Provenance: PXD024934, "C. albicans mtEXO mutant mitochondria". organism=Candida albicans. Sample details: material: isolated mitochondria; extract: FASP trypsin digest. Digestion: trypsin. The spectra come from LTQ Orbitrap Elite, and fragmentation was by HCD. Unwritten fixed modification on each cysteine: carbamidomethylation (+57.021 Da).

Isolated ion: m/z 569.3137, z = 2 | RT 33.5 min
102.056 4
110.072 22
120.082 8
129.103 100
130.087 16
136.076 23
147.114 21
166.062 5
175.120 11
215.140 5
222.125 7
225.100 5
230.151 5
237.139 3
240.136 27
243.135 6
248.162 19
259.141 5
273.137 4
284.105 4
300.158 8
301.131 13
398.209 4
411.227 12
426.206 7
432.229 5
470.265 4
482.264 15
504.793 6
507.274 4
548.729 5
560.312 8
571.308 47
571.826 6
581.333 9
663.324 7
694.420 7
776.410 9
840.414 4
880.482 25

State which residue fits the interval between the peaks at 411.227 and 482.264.
It works out to 71.037, which fits alanine (A) (residue mass 71.037).

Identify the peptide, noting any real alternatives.
EKGELVAYTK (0.99)

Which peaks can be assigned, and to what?
147.114,y(1)
248.162,y(2)
411.227,y(3)
482.264,y(4)
581.333,y(5)
694.420,y(6)
880.482,y(8)
504.793,y(9)++
129.103,y(1)-H2O
130.087,y(1)-NH3
432.229,y(8)-NH3++
240.136,b(2)-H2O
426.206,b(4)-H2O
102.056,a(1)
230.151,a(2)
560.312,p-H2O++
215.140,internal-EL-CO
243.135,internal-EL
300.158,internal-GEL
136.076,imm Y

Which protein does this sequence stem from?
Protein disulfide isomerase (CAALFM_C504340WA, A0A1D8PNX4), residues 240 to 249.

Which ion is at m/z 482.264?
The peak at m/z 482.264 is the ion y(4), which here means the last 4 residues (AYTK), charge 1+.

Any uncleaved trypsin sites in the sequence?
1, after K2.